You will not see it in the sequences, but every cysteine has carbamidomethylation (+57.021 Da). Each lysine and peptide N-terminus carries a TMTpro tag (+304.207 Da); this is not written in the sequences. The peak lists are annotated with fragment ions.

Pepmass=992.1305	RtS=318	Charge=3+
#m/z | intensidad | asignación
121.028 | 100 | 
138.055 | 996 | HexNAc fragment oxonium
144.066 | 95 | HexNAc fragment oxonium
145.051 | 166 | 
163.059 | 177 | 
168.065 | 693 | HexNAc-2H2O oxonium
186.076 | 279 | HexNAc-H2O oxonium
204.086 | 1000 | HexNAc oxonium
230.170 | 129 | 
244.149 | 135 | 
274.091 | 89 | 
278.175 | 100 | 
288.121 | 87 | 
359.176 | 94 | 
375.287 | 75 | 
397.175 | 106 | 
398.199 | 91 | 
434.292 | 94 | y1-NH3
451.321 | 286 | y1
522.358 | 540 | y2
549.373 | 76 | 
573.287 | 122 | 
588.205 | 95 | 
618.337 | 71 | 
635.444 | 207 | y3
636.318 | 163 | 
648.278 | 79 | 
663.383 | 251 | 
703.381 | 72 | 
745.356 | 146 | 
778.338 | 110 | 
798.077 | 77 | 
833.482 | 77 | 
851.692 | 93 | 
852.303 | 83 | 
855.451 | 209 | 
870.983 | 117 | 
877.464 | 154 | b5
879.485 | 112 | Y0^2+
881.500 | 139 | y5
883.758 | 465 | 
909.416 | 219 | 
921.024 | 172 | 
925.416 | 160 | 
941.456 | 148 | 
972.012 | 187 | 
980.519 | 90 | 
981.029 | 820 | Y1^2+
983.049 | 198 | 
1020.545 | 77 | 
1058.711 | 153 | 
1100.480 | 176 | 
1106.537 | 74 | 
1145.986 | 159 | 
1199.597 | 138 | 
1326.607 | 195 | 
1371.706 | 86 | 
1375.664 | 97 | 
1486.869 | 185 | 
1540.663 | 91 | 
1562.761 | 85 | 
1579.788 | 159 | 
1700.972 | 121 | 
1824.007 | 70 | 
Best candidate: VN[+1216.4229]ETEMDIAK (probable)
Mods: an N-glycan of composition HexNAc2Hex5 on N2
Elemental formula: C109[13C]14H206N16[15N]4O60S
Intensity explained: 45%
Backbone bonds with an ion: 4 of 9
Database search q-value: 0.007
Organism: Homo sapiens
Measured neutral mass: 2973.370 Da
Stretches of unproven order: V1-E5, M6-D7

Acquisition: Species of origin: Homo sapiens. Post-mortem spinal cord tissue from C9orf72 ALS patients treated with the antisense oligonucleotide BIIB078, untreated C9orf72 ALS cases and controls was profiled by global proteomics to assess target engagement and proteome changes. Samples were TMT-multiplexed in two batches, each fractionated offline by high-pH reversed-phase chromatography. Sample conditions: run type: fraction series; material: spinal cord tissue; extract: high-pH reversed-phase peptide fraction; fraction: 55. Digestion protease: trypsin. Run on Orbitrap Astral, fragmented with HCD.